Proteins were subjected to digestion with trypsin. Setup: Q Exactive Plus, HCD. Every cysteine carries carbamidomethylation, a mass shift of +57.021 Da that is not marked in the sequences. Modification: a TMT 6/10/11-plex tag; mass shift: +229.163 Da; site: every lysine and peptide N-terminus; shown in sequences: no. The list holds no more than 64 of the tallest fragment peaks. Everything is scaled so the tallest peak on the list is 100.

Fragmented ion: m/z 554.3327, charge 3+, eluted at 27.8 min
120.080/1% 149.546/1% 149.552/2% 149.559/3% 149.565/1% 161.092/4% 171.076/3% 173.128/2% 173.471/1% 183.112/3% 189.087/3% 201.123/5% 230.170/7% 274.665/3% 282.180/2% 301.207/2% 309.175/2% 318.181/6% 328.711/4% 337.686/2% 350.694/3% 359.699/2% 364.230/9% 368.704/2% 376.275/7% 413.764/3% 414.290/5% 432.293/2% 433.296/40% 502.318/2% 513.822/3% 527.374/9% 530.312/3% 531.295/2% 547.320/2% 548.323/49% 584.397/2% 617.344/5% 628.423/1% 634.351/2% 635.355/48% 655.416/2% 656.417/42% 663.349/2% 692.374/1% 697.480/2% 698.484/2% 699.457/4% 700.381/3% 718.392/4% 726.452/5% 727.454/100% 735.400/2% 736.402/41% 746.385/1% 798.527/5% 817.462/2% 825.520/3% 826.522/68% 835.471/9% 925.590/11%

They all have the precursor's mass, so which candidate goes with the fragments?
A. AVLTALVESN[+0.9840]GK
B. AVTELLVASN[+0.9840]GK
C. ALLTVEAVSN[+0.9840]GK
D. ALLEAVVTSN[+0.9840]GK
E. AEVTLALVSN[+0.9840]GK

Option D. b and y ions with a match: 8 for A, 7 for B, 10 for C, 16 for D and 7 for E.

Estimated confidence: 99%
Peak annotations: 161.092 is int(TS-CO), 171.076 is int(TS-H2O), 173.128 is int(VT-CO), 183.112 is int(VT-H2O), 189.087 is int(TS), 201.123 is int(VT), 230.170 is intact tag, 274.665 is y3^2, 301.207 is b1, 309.175 is y4-H2O^2, 318.181 is y4^2, 359.699 is y5-H2O^2, 368.704 is y5^2, 376.275 is y1, 414.290 is b2, 433.296 is y2, 527.374 is b3, 530.312 is y3-H2O, 531.295 is y3-NH3, 548.323 is y3, 617.344 is y4-H2O, 628.423 is a4, 635.355 is y4, 656.417 is b4, 699.457 is a5, 718.392 is y5-H2O, 727.454 is b5, 736.402 is y5, 798.527 is a6, 817.462 is y6-H2O, 826.522 is b6, 835.471 is y6, 925.590 is b7